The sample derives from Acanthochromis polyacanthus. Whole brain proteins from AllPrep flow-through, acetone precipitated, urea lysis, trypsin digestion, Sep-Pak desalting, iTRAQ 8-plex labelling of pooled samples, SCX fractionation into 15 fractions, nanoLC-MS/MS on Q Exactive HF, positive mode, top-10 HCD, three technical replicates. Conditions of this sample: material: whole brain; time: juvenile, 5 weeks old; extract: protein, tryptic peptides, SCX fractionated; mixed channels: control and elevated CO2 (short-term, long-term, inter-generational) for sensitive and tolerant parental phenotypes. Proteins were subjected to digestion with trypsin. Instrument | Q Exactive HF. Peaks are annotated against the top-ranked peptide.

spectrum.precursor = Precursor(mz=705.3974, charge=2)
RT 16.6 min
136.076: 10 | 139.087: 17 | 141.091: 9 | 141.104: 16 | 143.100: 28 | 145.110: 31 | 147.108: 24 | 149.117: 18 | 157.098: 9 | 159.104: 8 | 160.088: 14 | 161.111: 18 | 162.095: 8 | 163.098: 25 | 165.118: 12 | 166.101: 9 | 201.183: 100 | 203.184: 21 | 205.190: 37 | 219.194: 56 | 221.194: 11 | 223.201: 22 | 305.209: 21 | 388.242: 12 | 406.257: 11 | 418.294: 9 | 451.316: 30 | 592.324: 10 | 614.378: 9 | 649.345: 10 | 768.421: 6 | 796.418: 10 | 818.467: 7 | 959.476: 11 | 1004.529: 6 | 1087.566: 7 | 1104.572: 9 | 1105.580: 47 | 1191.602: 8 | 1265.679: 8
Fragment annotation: 451.316 is y1, 614.378 is y2, 818.467 is y4, 1004.529 is y6, 406.257 is b1, 592.324 is b3, 649.345 is b4, 796.418 is b5, 959.476 is b6, 768.421 is a5, 136.076 is Imm-Y, 305.209 is tag ion
Plausible peptides:
1. [iTRAQ8plex]-TGEGFYK[iTRAQ8plex] | confident, 99%
Modifications: an iTRAQ 8-plex tag on the N-terminus and an iTRAQ 8-plex tag on K7
Elemental formula: C51[13C]14H100N14[15N]2O18
Calculated monoisotopic mass: 1408.7812 Da
Explained intensity: 19%
Cleavages seen: 5 of 6
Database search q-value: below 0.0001
Precursor neutral mass: 1408.780 Da